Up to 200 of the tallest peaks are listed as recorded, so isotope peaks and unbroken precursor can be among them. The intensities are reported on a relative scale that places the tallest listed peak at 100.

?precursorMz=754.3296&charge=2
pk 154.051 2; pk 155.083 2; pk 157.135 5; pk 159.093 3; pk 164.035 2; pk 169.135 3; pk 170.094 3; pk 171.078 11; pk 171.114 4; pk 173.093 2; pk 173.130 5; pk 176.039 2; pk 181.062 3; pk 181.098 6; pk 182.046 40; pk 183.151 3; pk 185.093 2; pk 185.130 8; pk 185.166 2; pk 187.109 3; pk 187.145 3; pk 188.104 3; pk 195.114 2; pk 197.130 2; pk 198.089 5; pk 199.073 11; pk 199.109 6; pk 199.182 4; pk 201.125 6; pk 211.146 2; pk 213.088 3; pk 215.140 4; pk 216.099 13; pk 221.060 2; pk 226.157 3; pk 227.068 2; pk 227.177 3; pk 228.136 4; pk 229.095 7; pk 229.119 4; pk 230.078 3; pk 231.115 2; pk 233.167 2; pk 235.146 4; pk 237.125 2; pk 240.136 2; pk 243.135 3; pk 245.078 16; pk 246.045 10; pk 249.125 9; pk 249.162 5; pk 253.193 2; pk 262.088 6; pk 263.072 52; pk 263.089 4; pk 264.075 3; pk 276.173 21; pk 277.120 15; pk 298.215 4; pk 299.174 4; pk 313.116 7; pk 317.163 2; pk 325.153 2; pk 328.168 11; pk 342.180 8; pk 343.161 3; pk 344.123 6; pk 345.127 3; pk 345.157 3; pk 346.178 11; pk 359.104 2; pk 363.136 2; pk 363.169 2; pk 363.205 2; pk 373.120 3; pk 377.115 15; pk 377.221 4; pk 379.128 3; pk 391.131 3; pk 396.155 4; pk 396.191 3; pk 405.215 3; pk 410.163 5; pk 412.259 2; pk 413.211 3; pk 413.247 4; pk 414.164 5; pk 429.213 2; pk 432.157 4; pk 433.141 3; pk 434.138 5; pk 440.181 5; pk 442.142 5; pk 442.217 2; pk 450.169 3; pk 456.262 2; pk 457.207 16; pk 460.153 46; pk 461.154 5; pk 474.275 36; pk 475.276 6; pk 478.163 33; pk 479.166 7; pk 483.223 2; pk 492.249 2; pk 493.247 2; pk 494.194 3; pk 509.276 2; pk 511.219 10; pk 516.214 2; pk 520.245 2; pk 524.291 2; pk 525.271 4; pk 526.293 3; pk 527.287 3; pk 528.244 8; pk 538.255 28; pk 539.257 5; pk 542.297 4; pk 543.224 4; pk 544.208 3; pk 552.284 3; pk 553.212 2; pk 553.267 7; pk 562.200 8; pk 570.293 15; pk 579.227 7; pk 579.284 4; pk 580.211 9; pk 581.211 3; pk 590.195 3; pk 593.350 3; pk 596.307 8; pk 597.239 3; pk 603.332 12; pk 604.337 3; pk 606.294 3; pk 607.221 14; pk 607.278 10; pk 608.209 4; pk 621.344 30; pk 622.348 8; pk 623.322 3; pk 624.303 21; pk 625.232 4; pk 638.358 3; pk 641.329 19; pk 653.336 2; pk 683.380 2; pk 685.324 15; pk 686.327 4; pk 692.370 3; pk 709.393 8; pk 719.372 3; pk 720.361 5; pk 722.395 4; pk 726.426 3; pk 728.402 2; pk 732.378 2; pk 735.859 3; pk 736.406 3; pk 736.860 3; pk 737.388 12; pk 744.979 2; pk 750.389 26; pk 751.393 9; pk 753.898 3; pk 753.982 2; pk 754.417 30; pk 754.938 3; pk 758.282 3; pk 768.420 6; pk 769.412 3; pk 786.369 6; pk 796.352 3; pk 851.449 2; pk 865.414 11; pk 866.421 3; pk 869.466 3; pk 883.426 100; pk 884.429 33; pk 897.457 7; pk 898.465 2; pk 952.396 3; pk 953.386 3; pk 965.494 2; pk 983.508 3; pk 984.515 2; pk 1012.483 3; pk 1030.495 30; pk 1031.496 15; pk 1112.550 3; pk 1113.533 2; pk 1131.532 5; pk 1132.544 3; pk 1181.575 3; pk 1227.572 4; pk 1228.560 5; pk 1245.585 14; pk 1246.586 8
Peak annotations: 410.163 -> y3 +FED, 538.255 -> y4 +K, 685.324 -> y5 +F, 786.369 -> y6 +T, 883.426 -> y7 +P, 442.217 -> y7^2+, 1030.495 -> y8 +F, 263.072 -> b2 +DM[+15.9949], 377.115 -> b3 +N, 478.163 -> b4 +T, 625.232 -> b5 +F, 245.078 -> y2-H2O, 520.245 -> y4-H2O, 865.414 -> y7-H2O, 1012.483 -> y8-H2O, 1113.533 -> y9-H2O, 1228.560 -> y10-NH3, 199.073 -> b2-CH4SO, 313.116 -> b3-CH4SO, 359.104 -> b3-H2O, 414.164 -> b4-CH4SO, 460.153 -> b4-H2O, 607.221 -> b5-H2O, 608.209 -> b5-NH3, 952.396 -> b8-H2O, 953.386 -> b8-NH3, 1181.575 -> b10-CH4SO, 450.169 -> a4, 597.239 -> a5, 328.168 -> internal TFP-H2O, 345.127 -> internal M[+15.9949]NT-H2O, 345.157 -> internal NTF-H2O, 346.178 -> internal TFP, 363.136 -> internal M[+15.9949]NT, 363.169 -> internal NTF, 377.221 -> internal TFK, 405.215 -> internal KFE, 474.275 -> internal PTFK, 493.247 -> internal FPTF, 524.291 -> internal TFKF, 552.284 -> internal FKFE, 621.344 -> internal PTFKF, 750.389 -> internal PTFKFE, 264.075 -> b2 isotope, 461.154 -> b4-H2O isotope, 475.276 -> internal PTFK isotope, 479.166 -> b4 isotope, 539.257 -> y4 isotope, 622.348 -> internal PTFKF isotope, 686.327 -> y5 isotope, 751.393 -> internal PTFKFE isotope, 866.421 -> y7-H2O isotope, 884.429 -> y7 isotope, 1031.496 -> y8 isotope
Matches:
  DM[+15.9949]NTFPTFKFED (confidence 0.99)
Modified residues: oxidation on M2
Theoretical neutral mass: 1506.6337 Da
Precursor error: +7.3 ppm
Share of listed intensity explained: 47%
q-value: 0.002
Protein's organism: Homo sapiens
Precursor neutral mass: 1506.645 Da

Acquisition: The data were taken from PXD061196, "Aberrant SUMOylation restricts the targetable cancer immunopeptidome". The biological source of the sample is Homo sapiens. Sample details: strain: Karpas-1106P; material: cells (cell line); health: primary mediastinal large B-cell lymphoma; extract: HLA class-I bound peptides (W6/32 immunopurification). The peptides were not produced by a protease digestion step. Fragmentation by HCD; spectra measured on Q Exactive.